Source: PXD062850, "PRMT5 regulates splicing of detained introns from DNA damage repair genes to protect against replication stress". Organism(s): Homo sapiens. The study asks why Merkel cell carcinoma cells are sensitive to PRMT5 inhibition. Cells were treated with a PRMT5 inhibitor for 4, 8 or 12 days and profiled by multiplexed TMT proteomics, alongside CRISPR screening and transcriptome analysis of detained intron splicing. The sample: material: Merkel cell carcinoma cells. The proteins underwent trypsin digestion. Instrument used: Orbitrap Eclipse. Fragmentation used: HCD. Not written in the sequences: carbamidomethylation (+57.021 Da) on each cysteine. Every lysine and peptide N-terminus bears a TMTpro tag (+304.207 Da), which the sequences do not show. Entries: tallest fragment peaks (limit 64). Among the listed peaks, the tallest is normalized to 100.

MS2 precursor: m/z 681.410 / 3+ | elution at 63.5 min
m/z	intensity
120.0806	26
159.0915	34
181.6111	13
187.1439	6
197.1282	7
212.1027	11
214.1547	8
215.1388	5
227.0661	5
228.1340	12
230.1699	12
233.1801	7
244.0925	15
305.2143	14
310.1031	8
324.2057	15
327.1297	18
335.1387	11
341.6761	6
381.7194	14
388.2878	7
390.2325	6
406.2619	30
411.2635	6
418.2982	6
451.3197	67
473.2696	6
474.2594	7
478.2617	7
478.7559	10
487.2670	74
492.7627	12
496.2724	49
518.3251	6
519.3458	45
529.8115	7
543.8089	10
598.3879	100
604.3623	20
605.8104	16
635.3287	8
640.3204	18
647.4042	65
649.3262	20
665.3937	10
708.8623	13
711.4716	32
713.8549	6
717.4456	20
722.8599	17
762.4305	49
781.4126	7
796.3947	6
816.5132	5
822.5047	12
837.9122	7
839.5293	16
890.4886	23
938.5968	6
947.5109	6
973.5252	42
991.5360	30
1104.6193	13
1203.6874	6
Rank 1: TLQDQTLVQIFK (0.99)
Formula: C81[13C]14H158N18[15N]4O26 | Calculated mass: 2041.2069 Da | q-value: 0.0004 | Taxon: Homo sapiens | Precursor neutral mass: 2041.208 Da | Order not fixed by the main ion series: none
Peak labels: imm F at 120.08, int TL-CO at 187.14, int TL-H2O at 197.13, int TL at 215.14, int VQ at 228.13, int QD at 244.09, intact tag at 305.21, b1 at 406.26, y1 at 451.32, b2 at 519.35, y2 at 598.39, b3 at 647.40, y3 at 711.47, b4 at 762.43, y4-NH3 at 822.50, y4 at 839.53, b5 at 890.49, y5 at 938.60, b6-H2O at 973.53, b6 at 991.54, b7 at 1104.62, b8 at 1203.69